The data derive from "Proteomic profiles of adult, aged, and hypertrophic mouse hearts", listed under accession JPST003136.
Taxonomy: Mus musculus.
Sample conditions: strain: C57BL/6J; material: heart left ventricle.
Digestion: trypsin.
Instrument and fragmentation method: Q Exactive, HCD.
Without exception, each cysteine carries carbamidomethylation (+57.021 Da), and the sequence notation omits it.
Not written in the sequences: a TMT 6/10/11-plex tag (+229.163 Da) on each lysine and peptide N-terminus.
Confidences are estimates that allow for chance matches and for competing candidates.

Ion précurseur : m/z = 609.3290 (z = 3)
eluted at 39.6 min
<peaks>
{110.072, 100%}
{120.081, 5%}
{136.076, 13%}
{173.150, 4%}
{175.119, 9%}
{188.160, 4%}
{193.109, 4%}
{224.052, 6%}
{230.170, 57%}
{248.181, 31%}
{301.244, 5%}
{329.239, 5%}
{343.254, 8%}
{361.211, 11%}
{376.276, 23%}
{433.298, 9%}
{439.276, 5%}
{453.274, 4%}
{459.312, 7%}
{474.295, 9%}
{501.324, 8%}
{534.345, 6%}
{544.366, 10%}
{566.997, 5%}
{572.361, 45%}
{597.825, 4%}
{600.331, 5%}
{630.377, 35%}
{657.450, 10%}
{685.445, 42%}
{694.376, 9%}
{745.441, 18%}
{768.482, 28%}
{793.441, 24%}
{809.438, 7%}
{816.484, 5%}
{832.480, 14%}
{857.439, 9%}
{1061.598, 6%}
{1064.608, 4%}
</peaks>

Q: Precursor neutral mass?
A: 1824.965 Da = 3 × (m/z − 1.00728).

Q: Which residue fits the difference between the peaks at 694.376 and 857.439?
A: The gap comes to 163.063. The residue that fits is tyrosine (Y), residue mass 163.063.

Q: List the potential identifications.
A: LTGAIM(+15.99)HYGNM(+15.99)K (very high)

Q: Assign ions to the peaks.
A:
* 376.276 = y1
* 694.376 = y4
* 857.439 = y5
* 343.254 = b1
* 501.324 = b3
* 572.361 = b4
* 685.445 = b5
* 832.480 = b6
* 459.312 = y2-64
* 630.377 = y4-64
* 793.441 = y5-64
* 768.482 = b6-64
* 544.366 = a4
* 657.450 = a5
* 110.072 = Imm-H
* 136.076 = Imm-Y
* 230.170 = intact tag

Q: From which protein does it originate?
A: Myosin-6 (Myh6, Q02566), residues 353 to 364.

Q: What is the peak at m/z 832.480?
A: The ion at m/z 832.480 is b6, corresponding to the first 6 residues (LTGAIM), charge 1+.

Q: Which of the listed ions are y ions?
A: y1, y4 and y5.